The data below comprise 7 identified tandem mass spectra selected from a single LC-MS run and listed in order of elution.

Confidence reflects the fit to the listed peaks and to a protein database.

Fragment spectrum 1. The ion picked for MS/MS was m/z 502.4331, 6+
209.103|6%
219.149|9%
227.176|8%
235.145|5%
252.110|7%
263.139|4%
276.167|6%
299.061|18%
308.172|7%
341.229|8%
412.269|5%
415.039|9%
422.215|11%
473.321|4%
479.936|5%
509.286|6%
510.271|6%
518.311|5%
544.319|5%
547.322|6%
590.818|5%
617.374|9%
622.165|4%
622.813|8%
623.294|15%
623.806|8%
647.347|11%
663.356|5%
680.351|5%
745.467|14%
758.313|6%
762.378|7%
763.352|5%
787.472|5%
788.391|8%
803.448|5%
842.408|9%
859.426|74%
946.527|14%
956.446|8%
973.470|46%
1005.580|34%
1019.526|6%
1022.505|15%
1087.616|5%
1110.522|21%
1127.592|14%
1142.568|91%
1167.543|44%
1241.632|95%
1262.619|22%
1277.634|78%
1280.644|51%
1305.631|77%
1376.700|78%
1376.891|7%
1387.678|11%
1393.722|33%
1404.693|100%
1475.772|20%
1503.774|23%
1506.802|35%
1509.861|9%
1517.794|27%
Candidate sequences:
1. VGDRGALGRTSGNYVIIIGHNPDENKTR - confident, 99%
Calculated monoisotopic mass: 3008.5540 Da
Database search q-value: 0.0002
Residues the ladder does not order: V1-G12, N25-K26, T27-R28
Identified fragments: 1404.693 [b14], 1241.632 [b13], 1376.700 [y12-17], 859.426 [y7], 1280.644 [y11], 973.470 [y8], 1167.543 [y10], 1506.802 [y13], 1393.722 [y12], 1503.774 [b15], 1262.619 [y11-18], 1110.522 [y9], 1475.772 [a15], 1127.592 [b12], 1387.678 [b14-17], 647.347 [y5], 422.215 [int IGHN], 842.408 [y7-17], 956.446 [y8-17], 227.176 [int II], 252.110 [int HN], 308.172 [int IGH], 762.378 [y6], 276.167 [y2], 803.448 [y14^2+], 518.311 [y4], 235.145 [int YV-28], 263.139 [int YV]

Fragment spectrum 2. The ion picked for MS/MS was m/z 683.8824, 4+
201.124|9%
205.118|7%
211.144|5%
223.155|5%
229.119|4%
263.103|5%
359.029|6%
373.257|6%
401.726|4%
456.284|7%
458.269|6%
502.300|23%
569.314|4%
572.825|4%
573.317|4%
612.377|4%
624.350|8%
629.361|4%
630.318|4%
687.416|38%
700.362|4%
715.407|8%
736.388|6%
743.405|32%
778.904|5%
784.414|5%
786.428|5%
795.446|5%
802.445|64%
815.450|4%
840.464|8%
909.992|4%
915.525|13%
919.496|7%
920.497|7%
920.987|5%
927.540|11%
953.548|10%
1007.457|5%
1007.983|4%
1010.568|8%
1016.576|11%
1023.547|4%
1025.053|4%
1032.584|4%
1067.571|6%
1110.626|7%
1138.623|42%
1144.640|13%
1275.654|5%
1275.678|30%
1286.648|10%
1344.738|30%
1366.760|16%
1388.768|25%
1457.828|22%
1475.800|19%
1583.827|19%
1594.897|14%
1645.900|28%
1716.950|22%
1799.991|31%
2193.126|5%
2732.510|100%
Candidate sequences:
1. STDRLGLPIGQHISIGATIDGKEVVR - confident, 99%
Calculated monoisotopic mass: 2731.4981 Da
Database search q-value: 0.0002
Residues the ladder does not order: S1-G6, G21-K22, V24-R26
Identified fragments: 2732.510 [prec], 802.445 [y7], 1138.623 [b11], 687.416 [y6], 743.405 [b7], 1799.991 [b18-18], 1344.738 [y13], 1275.678 [b12], 1645.900 [b16], 1388.768 [b13], 502.300 [y4], 1457.828 [y14], 1716.950 [b17], 1475.800 [b14], 1366.760 [prec^2+], 1594.897 [y15], 915.525 [y8], 1144.640 [y11], 1016.576 [y9], 953.548 [b9], 201.124 [int IS], 715.407 [a7], 1010.568 [b10], 840.464 [b8], 456.284 [int KEVV], 1110.626 [a11], 373.257 [y3], 458.269 [y8^2+], 211.144 [int LP], 786.428 [b15-17^2+], 629.361 [y12^2+], 229.119 [int ID], 612.377 [y5-18], 572.825 [y11^2+], 401.726 [y7^2+], 1023.547 [b20^2+], 630.318 [b6]

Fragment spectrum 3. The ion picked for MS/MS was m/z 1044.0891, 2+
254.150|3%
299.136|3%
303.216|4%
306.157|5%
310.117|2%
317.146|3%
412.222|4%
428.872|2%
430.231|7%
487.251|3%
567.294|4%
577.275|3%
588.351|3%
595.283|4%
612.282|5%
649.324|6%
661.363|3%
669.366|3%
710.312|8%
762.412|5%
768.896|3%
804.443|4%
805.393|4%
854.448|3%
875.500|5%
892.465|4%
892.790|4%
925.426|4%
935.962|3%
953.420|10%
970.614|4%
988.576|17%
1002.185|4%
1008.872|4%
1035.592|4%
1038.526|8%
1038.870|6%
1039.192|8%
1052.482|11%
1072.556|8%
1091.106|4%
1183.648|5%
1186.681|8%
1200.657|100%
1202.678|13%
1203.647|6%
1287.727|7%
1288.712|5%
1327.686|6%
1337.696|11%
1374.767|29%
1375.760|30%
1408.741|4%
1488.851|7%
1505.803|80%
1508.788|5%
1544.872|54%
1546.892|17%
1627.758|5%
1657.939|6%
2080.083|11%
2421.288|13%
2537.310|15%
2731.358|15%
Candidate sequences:
1. LGSTAIGISTSEGVILGVEKR - probable, 90%
Calculated monoisotopic mass: 2086.1634 Da
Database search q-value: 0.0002
Residues the ladder does not order: L1-A5, G7-I8, S11-E12, G13-L16, G17-E19, K20-R21
Identified fragments: 1544.872 [y15], 1375.760 [y13 isotope], 1374.767 [y13], 1186.681 [y11], 430.231 [b5], 1287.727 [y12], 1657.939 [y16], 1035.592 [prec-17^2+], 970.614 [y9], 412.222 [b5-18], 303.216 [y2], 588.351 [y5]

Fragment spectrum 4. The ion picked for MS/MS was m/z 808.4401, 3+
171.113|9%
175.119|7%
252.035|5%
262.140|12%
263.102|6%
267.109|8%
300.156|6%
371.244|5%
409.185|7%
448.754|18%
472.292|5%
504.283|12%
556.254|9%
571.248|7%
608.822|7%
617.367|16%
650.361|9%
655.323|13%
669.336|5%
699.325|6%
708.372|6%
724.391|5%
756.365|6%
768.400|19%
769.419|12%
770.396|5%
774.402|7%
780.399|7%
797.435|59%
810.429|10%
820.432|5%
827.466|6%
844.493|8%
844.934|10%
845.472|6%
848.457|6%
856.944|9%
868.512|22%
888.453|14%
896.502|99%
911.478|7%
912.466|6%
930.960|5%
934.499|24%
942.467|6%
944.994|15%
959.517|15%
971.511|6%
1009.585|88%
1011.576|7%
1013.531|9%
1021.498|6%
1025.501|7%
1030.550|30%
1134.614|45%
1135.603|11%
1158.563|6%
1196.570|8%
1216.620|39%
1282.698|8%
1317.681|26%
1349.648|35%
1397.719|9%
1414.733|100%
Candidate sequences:
1. KIHEAAFVLPTWADQVLNKKD - confident, 99%
Calculated monoisotopic mass: 2422.3009 Da
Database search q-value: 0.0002
Residues the ladder does not order: K1-A6, Q15-V16, N18-K19, K20-D21
Identified fragments: 1414.733 [y12], 896.502 [b8], 1009.585 [b9], 797.435 [b7], 1030.550 [y9], 1317.681 [y11], 448.754 [b8^2+], 617.367 [y5], 959.517 [y8], 504.283 [y4], 262.140 [y2], 650.361 [b6], 1397.719 [y12-17], 1013.531 [y9-17], 844.493 [y7], 267.109 [int HE], 608.822 [y10^2+], 409.185 [int HEAA], 780.399 [b7-17], 827.466 [y7-17], 371.244 [int NKK], 724.391 [b13-17^2+]

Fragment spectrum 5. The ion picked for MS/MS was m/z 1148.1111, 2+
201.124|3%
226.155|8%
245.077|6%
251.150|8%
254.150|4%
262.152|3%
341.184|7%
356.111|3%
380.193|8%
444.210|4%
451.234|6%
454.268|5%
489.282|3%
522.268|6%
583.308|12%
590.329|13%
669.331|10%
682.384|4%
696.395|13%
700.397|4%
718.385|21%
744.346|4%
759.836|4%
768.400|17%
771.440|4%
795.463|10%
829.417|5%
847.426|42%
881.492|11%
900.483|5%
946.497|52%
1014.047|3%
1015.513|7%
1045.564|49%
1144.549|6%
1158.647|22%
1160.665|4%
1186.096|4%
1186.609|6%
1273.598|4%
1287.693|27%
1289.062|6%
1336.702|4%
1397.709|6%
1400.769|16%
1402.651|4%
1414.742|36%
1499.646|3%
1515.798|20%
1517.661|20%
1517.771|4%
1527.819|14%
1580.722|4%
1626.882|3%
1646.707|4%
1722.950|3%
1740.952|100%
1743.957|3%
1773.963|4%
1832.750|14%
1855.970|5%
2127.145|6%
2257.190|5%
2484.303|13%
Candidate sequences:
1. IHEAAFVLPTWADQVLNKKD - probable, 90%
Calculated monoisotopic mass: 2294.2059 Da
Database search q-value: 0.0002
Residues the ladder does not order: I1-H2, P9-A12, D13-D20
Identified fragments: 1414.742 [y12], 768.400 [b7], 1527.819 [y13], 881.492 [b8], 669.331 [b6], 380.193 [b3], 251.150 [b2], 522.268 [b5], 1397.709 [y12-17], 451.234 [b4], 1336.702 [b12], 1773.963 [y15], 1626.882 [y14], 1014.047 [y18-18^2+]

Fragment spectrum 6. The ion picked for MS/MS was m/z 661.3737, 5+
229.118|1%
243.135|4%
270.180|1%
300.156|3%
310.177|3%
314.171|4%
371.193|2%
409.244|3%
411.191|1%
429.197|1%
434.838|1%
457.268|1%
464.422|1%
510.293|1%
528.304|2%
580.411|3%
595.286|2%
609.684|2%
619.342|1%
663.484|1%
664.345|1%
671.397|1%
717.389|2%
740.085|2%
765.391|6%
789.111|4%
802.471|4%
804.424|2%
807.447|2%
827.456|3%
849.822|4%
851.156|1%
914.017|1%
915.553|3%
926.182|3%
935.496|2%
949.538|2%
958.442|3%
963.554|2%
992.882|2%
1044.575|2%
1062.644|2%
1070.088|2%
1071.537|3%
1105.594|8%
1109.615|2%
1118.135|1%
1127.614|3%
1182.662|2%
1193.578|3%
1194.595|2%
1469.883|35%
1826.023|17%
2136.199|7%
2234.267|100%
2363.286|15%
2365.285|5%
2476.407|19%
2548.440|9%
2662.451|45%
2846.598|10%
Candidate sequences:
1. TLLEAIDAIEPPTRPTDKPLRLPLQDVYK - probable, 90%
Calculated monoisotopic mass: 3301.8286 Da
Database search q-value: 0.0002
Residues the ladder does not order: T1-E4, P11-D17, P19-D26, Y28-K29
Identified fragments: 2234.267 [y19], 2662.451 [y23], 1469.883 [y12], 2476.407 [y21], 2363.286 [y20], 2846.598 [y25], 243.135 [int LE], 314.171 [int LEA], 849.822 [y22^3+], 310.177 [y2], 300.156 [int AID], 827.456 [b8], 409.244 [y3], 949.538 [y25^3+], 528.304 [b5], 371.193 [int AIDA], 671.397 [y11^2+], 457.268 [b4], 229.118 [int ID], 429.197 [int EAID], 510.293 [b5-18]

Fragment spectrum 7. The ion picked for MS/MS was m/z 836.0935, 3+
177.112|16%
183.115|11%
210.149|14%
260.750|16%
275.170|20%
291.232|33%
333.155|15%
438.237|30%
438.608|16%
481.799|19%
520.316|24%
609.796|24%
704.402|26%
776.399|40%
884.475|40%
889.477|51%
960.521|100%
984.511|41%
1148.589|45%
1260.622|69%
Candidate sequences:
1. LREETFIANEGVYTGQFIYAGK - probable, 90%
Calculated monoisotopic mass: 2505.2540 Da
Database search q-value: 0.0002
Residues the ladder does not order: L1-F6, N9-G11, V12-Y13, T14-I18, A20-K22
Identified fragments: 960.521 [b8], 1260.622 [b11], 889.477 [b7], 984.511 [y9], 776.399 [b6], 438.237 [y4], 275.170 [y3], 333.155 [int GQF]

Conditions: The origin of the sample is Candida albicans. The study develops mass spectrometry and bioinformatics pipelines to detect low-level amino acid misincorporation across the Candida albicans proteome. It compares a wild-type strain with an engineered strain that misincorporates leucine at high levels at CUG codons. Each lysate was split into 8 gel fractions, and the fractions were reinjected using exclusion lists. The sample: strain: T0; genotype: wild type; material: cells; medium: YPD; time: exponential phase (OD 1.0-1.5). Digestion was done with trypsin. Instrument | Q Exactive.